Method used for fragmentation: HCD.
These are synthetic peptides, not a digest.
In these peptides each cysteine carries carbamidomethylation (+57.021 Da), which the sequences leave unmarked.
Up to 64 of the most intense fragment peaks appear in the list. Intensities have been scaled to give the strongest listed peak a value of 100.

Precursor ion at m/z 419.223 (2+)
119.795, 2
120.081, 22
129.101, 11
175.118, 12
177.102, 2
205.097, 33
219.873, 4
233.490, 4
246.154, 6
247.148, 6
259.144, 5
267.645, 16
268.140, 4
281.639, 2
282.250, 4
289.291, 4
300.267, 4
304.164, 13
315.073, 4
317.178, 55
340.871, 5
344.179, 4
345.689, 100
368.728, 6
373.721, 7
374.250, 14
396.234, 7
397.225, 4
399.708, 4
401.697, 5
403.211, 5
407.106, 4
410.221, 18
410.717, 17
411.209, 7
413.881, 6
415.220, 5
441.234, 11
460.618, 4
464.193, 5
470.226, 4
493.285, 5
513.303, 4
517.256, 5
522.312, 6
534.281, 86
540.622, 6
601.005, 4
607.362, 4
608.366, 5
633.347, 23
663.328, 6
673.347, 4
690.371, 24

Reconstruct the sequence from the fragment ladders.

With m/z 419.223 and charge 2+, the precursor has a neutral mass of 836.431 Da.

y series, read from the C-terminus, beginning at water plus a proton (19.018):
y1 175.118: +156.100 = R
y2 246.154: +71.036 = A
y3 374.250: +128.096 = K
y4 534.281: +160.031 = C(+57.02)
y5 633.347: +99.066 = V
y6 690.371: +57.024 = G
From the last y ion to the intact peptide (MH+): 147.07 = F

The b series goes from the N-terminus, and its starting value is a proton (1.007):
b2 205.097: +204.090 = maybe F + G; order not shown
b3 304.164: +99.067 = V
b4 464.193: +160.029 = C(+57.02)
b6 663.328: +199.135 = maybe A + K; order not shown
From: last b ion; to: whole peptide (MH+ - H2O); difference: 156.10 = R

Sequence matched: FGVCKAR (theoretical mass 836.433 Da).

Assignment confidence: high, 99%
Ion assignments:
175.118  y(1)
246.154  y(2)
374.250  y(3)
534.281  y(4)
267.645  y(4)++
633.347  y(5)
317.178  y(5)++
690.371  y(6)
345.689  y(6)++
205.097  b(2)
304.164  b(3)
464.193  b(4)
663.328  b(6)
517.256  y(4)-NH3
673.347  y(6)-NH3
177.102  a(2)
410.221  p-H2O++
120.081  immonium F